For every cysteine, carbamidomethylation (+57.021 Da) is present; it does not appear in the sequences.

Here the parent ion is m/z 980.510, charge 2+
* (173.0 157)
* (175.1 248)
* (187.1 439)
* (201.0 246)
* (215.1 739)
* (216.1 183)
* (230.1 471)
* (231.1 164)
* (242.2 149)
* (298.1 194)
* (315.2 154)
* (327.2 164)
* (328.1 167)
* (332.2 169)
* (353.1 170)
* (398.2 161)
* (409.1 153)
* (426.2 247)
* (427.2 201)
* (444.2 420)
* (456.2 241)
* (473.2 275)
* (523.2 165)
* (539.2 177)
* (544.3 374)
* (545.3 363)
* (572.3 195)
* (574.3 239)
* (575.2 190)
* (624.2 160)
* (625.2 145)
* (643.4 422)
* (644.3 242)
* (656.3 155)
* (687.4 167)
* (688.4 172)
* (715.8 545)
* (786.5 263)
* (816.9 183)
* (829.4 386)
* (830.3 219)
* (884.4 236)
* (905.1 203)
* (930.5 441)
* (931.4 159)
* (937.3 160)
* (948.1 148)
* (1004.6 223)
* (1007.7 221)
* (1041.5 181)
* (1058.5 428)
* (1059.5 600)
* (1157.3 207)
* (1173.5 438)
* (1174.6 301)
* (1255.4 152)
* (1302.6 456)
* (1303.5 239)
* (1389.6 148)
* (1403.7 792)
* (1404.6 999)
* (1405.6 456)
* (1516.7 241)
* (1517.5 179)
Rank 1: TLTQITEDQTWVAQAVR
Certainty: confident, 99%
Matched intensity: 49% | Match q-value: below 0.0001 | Protein: Protein serine/threonine phosphatases (Tery_3297, Q10ZB9) | Location: 127-143 | Species: Trichodesmium erythraeum | Residues whose order the peaks leave open: T1-L2, T3-Q4, Q14-V16
Interpreted peaks:
| m/z | ion |
|---|---|
| 175.1 | y1 |
| 187.1 | a2 |
| 215.1 | b2 |
| 298.1 | b3-H2O |
| 327.2 | y3-H2O |
| 328.1 | y3-NH3 |
| 426.2 | b4-H2O |
| 444.2 | b4 |
| 456.2 | y4-NH3 |
| 473.2 | y4 |
| 539.2 | b5-H2O |
| 544.3 | y5 |
| 643.4 | y6 |
| 829.4 | y7 |
| 830.3 | y7 isotope |
| 884.4 | b8-H2O |
| 930.5 | y8 |
| 931.4 | y8 isotope |
| 1041.5 | y9-NH3 |
| 1058.5 | y9 |
| 1173.5 | y10 |
| 1174.6 | y10 isotope |
| 1302.6 | y11 |
| 1303.5 | y11 isotope |
| 1403.7 | y12 |
| 1516.7 | y13 |
| 1517.5 | y13 isotope |

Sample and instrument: The sample was taken from Trichodesmium erythraeum IMS101. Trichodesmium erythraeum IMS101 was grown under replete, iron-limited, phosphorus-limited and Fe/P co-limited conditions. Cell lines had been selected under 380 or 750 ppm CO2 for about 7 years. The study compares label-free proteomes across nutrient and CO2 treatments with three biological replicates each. Sample details: strain: IMS101. Protease for the digest: trypsin. Spectra were acquired on Orbitrap Fusion. The fragment scans are low resolution (about ±0.5 m/z).